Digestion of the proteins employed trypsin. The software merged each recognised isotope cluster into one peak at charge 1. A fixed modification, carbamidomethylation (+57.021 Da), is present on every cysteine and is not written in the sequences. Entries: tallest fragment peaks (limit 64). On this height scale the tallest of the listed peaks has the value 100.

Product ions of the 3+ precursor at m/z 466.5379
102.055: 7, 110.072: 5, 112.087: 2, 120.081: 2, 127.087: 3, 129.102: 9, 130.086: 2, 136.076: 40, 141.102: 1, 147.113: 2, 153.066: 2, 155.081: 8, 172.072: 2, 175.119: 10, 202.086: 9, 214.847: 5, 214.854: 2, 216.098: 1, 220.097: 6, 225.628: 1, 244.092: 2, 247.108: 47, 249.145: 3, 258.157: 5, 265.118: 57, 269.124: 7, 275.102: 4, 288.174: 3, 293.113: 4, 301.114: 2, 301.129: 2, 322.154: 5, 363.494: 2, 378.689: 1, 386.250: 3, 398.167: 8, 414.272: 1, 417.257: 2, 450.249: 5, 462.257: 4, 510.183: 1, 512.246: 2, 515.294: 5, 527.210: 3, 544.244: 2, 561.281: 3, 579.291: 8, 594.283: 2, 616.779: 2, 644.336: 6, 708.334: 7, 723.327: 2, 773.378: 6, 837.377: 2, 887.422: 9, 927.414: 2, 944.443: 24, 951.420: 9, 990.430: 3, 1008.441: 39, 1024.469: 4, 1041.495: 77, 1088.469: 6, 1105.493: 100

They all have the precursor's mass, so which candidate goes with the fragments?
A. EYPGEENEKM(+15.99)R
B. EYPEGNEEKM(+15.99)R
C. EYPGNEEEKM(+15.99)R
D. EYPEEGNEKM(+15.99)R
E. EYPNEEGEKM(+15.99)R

EYPGNEEEKM(+15.99)R, listed as C. Matched b and y fragment ions: 9 for A, 9 for B, 11 for C, 8 for D and 8 for E.

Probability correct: 99%
Peak annotations:
175.119,y1+ +R
322.154,y2+ +M(+15.99)
450.249,y3+ +K
225.628,y3++
579.291,y4+ +E
708.334,y5+ +E
837.377,y6+ +E
951.420,y7+ +N
1008.441,y8+ +G
1105.493,y9+ +P
293.113,b2+ +EY
258.157,y2-CH4SO+
153.066,y2-NH3++
386.250,y3-CH4SO+
515.294,y4-CH4SO+
561.281,y4-H2O+
644.336,y5-CH4SO+
773.378,y6-CH4SO+
887.422,y7-CH4SO+
944.443,y8-CH4SO+
990.430,y8-H2O+
1041.495,y9-CH4SO+
1088.469,y9-NH3+
544.244,y9-H2O++
275.102,b2-H2O+
102.055,a1+
265.118,a2+
127.087,int. PG-CO
155.081,int. PG
172.072,int. GN
216.098,int. NE-CO
244.092,int. NE
269.124,int. PGN
301.114,int. GNE
398.167,int. PGNE
527.210,int. PGNEE
112.087,R-NH3 immonium
136.076,Y immonium